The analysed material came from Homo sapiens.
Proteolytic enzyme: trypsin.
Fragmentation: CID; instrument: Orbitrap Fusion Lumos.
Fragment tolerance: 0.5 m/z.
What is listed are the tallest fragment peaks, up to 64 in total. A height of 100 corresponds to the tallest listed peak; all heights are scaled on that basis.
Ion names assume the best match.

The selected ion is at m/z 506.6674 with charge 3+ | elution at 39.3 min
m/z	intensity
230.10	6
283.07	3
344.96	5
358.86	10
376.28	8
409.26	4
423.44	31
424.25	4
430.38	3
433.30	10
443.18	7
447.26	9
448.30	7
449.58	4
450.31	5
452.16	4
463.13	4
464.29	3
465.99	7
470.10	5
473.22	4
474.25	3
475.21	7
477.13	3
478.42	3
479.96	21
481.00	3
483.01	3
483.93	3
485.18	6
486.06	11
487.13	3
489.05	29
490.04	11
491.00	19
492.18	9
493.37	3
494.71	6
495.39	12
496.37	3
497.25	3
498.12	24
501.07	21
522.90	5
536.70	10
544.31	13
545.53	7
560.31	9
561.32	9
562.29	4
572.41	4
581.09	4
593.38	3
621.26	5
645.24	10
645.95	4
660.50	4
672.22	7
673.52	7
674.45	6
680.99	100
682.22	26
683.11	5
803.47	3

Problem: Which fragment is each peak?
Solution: 376.28 = y1+, 447.26 = y2+, 560.31 = y3+, 673.52 = y4+, 358.86 = b2++, 423.44 = b3++, 479.96 = b4++, 536.70 = b5++

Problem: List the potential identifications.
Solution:
1. [TMT6plex]-K[TMT6plex]EELLAK[TMT6plex] | confident